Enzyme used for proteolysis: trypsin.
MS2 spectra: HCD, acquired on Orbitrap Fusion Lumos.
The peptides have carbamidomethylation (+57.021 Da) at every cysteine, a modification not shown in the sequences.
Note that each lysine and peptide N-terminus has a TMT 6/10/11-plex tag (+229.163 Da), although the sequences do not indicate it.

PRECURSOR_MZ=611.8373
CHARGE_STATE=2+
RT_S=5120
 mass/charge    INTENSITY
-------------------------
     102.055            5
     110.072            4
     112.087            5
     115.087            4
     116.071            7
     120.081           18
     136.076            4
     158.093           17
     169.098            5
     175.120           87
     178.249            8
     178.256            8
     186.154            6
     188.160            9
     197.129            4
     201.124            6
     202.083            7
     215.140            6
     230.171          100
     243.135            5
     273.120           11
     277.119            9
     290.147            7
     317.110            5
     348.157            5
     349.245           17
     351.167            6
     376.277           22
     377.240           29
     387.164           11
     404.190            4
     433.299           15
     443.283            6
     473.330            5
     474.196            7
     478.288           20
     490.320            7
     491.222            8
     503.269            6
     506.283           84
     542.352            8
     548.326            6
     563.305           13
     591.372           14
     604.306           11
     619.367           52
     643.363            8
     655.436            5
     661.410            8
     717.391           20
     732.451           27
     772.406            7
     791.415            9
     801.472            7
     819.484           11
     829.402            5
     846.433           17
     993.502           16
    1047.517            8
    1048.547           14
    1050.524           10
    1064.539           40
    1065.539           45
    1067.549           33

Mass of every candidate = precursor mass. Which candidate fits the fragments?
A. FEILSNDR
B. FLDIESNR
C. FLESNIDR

FEILSNDR, labeled A.

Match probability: 0.99
Assignments: intact tag = 230.171, y1 = 175.120, b2 = 506.283, b3 = 619.367, b1 = 377.240, b4 = 732.451, y6 = 717.391, a2 = 478.288, Imm-F = 120.081, a1 = 349.245, y7 = 846.433, y1-NH3 = 158.093, b7 = 1048.547, a3 = 591.372, y5 = 604.306, y3-NH3 = 387.164, b5 = 819.484, y2-NH3 = 273.120, y4 = 491.222, int(SN) = 202.083, b5-H2O = 801.472, y2 = 290.147, y4-NH3 = 474.196, int(LS) = 201.124, int(EI-CO) = 215.140, int(SND) = 317.110, y7-NH3 = 829.402, Imm-R-NH3 = 112.087, Imm-E = 102.055, int(EI) = 243.135, y3 = 404.190